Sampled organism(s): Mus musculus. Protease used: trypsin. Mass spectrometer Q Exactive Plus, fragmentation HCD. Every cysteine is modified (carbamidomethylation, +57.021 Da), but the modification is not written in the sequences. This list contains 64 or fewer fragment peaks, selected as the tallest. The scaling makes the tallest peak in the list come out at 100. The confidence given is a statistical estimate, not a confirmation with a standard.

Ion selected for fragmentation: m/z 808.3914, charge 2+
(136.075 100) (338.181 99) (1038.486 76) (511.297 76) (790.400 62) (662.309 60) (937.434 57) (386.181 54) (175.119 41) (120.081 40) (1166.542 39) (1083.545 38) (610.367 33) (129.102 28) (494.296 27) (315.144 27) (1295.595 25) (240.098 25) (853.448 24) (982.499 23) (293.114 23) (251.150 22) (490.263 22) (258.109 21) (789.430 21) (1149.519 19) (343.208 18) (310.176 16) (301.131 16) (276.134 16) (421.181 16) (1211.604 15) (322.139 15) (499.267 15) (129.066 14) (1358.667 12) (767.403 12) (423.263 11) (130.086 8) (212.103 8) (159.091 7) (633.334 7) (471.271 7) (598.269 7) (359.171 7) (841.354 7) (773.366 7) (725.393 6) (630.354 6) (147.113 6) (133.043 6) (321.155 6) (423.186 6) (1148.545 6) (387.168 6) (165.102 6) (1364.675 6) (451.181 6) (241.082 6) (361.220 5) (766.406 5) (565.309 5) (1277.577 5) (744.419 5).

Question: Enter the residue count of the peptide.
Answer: 14 residues.

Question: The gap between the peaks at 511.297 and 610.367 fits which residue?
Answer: They sit 99.070 apart, and that matches valine (V) (residue mass 99.068).

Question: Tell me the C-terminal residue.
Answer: Arginine (R)

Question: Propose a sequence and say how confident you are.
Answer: EQFQTEQDVPAPAR 99%

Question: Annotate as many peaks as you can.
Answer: 120.081 F immonium, 175.119 y1, 240.098 b2-H2O, 241.082 b2-NH3, 258.109 b2, 343.208 y3, 387.168 b3-H2O, 511.297 y5, 610.367 y6, 725.393 y7, 853.448 y8, 982.499 y9, 1083.545 y10, 1211.604 y11, 1358.667 y12

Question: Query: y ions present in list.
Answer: y1, y3, y5, y6, y7, y8, y9, y10, y11 and y12.

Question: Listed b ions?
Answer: b2.

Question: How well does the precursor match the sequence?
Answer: Theory gives m/z 808.3892; the error is then +2.8 ppm.

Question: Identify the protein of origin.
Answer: E3 ubiquitin-protein ligase RNF170 (Rnf170, Q8CBG9), residues 93 to 106; it is shared, with other genes numbering 1.